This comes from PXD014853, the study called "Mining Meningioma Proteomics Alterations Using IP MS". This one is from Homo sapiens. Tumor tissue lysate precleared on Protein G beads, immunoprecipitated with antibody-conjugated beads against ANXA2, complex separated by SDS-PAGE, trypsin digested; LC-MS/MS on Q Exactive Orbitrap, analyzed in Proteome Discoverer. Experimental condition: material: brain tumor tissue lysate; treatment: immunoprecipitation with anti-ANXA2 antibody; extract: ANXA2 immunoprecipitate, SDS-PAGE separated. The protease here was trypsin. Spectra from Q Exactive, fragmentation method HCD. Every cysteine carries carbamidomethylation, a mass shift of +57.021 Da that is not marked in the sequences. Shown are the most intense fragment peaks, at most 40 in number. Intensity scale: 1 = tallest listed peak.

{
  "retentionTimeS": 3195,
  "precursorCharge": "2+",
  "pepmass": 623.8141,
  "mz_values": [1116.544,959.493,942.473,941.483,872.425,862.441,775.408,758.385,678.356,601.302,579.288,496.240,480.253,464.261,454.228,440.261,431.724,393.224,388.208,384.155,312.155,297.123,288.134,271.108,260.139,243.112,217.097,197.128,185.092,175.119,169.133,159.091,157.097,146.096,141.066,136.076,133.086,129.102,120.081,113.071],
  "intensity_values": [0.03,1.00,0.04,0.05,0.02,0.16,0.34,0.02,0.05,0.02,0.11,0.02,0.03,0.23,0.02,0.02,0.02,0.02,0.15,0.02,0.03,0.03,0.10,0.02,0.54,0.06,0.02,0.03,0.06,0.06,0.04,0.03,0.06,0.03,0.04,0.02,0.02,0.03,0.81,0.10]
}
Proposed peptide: (+26.02)-NFPSPVDAAFR (confidence 85%); else other (confidence 15%)
Calculated monoisotopic mass: 1245.6142 Da
Bonds covered: 9 of 10
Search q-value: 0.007
Order taken from the database: A9-F10
Explained peaks: 959.493 = y9, 120.081 = Imm-F, 260.139 = a2, 775.408 = y7, 464.261 = y4, 862.441 = y8, 388.208 = y7++, 579.288 = y5, 288.134 = b2, 113.071 = a1, 185.092 = PS internal, 175.119 = y1, 157.097 = PS-CO internal, 941.483 = y9-H2O, 678.356 = y6, 141.066 = b1, 169.133 = PV-CO internal, 942.473 = y9-NH3, 197.128 = PV internal, 312.155 = PVD internal, 480.253 = y9++, 393.224 = y3, 431.724 = y8++, 271.108 = b2-NH3, 758.385 = y7-NH3, 454.228 = PVDAA internal, 496.240 = PSPVD internal